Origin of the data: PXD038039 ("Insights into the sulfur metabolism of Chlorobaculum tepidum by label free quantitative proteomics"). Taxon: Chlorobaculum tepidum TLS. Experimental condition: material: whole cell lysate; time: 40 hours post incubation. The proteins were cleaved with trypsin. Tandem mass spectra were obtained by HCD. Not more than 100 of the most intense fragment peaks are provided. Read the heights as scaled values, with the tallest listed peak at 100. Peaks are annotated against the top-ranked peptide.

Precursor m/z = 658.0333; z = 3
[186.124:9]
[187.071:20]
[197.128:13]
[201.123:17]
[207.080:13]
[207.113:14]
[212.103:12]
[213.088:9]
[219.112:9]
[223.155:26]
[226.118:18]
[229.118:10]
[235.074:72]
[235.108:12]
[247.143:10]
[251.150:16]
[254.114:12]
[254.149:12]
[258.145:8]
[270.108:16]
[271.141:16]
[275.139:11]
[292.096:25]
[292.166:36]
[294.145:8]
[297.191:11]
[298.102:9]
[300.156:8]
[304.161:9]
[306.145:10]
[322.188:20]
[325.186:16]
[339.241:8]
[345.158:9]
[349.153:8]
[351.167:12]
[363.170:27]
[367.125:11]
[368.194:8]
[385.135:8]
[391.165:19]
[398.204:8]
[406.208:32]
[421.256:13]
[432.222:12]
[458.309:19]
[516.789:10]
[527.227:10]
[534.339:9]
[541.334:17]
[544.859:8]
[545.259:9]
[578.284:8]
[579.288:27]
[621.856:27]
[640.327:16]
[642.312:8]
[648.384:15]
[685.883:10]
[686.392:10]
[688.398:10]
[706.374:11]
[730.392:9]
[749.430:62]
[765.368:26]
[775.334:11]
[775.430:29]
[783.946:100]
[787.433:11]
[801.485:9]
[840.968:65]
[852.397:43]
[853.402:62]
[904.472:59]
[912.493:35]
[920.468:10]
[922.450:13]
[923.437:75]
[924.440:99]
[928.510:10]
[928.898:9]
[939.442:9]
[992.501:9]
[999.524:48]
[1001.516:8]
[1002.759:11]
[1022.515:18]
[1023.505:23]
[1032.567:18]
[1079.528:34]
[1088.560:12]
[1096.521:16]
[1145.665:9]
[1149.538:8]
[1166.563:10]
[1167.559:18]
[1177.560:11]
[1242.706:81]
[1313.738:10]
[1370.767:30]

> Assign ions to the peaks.
y(4) = 458.309, y(6) = 688.398, y(7) = 775.430, y(8) = 904.472, y(9) = 1032.567, y(9)(2+) = 516.789, y(11) = 1242.706, y(11)(2+) = 621.856, y(12) = 1313.738, y(13) = 1370.767, y(13)(2+) = 685.883, y(15)(2+) = 783.946, y(16)(2+) = 840.968, b(2) = 292.166, b(3) = 406.208, b(7) = 730.392, b(2)-NH3 = 275.139, GAP internal = 226.118, PVG internal = 254.149, EGI internal = 300.156, PVGA internal = 325.186, PLK internal = 339.241, NPVG internal = 368.194

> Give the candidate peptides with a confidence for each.
YKNPVGAPLKESTEGIIR
Probability: 99%
Alternative assignments: none close
Probable co-eluting peptide: M(+15.99)SGVASWFQER/2 at m/z 657.30, with b(2) = 235.074, b(3) = 292.096, y(2) = 304.161, b(4) = 391.165, y(3) = 432.222, y(4) = 579.288, y(5) = 765.368, y(6) = 852.397, y(7) = 923.437, y(9) = 1079.528, y(10) = 1166.563